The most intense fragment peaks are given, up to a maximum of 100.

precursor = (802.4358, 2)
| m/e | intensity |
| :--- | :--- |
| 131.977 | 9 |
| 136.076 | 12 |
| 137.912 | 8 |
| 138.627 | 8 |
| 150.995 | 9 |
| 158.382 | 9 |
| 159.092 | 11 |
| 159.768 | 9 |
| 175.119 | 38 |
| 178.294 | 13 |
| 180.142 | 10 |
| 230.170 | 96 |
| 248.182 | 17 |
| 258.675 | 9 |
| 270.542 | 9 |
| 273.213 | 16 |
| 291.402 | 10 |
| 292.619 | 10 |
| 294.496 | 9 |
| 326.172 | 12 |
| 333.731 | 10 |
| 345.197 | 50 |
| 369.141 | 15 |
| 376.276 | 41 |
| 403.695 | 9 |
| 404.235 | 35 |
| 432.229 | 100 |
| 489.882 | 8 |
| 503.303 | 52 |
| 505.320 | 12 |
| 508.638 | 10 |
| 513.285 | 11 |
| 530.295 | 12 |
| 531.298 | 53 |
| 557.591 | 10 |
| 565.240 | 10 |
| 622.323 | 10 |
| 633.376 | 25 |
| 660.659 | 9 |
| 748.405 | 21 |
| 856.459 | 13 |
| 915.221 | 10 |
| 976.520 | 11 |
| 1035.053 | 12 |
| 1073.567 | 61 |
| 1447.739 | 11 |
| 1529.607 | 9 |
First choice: (+229.16)-DSVPLDDQEK(+229.16)
Confidence in the match: confident
Not ruled out: n/a
Modified residues: a TMT 6/10/11-plex tag on the N-terminus and a TMT 6/10/11-plex tag on K10
Calculated monoisotopic mass: 1602.8507 Da
Mass error: +4.0 ppm
Share of listed intensity explained: 62%
Bonds covered: 8 of 9
Protein match: GPI-anchor transamidase component PIGS (Pigs, Q6PD26)
Species: Mus musculus
Observed mass: 1602.857 Da
Residues the ladder does not order: L5-D6
Assigned peaks:
  230.170 cleaved tag
  326.172 int(PLD)
  345.197 b1
  376.276 y1
  404.235 a2
  432.229 b2
  503.303 a3
  505.320 y2
  513.285 b3-H2O
  531.298 b3
  633.376 y3
  748.405 y4
  856.459 b6
  976.520 y6
  1073.567 y7

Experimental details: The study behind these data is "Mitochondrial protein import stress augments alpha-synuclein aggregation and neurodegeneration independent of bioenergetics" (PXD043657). The sample originates from Mus musculus. Triton X-100 insoluble spinal cord fraction, EasyPep trypsin/Lys-C digestion, TMT labelling, pooled, high-pH reversed-phase fractionation into 8 fractions, 135 min nanoLC gradient, Orbitrap Fusion Lumos, MS2 at 50k resolution. Conditions of this sample: material: spinal cord, Triton X-100 insoluble fraction; extract: 0.5% Triton X-100 insoluble fraction. Proteins were cut into peptides with trypsin. Mass spectrometer: Orbitrap Fusion Lumos.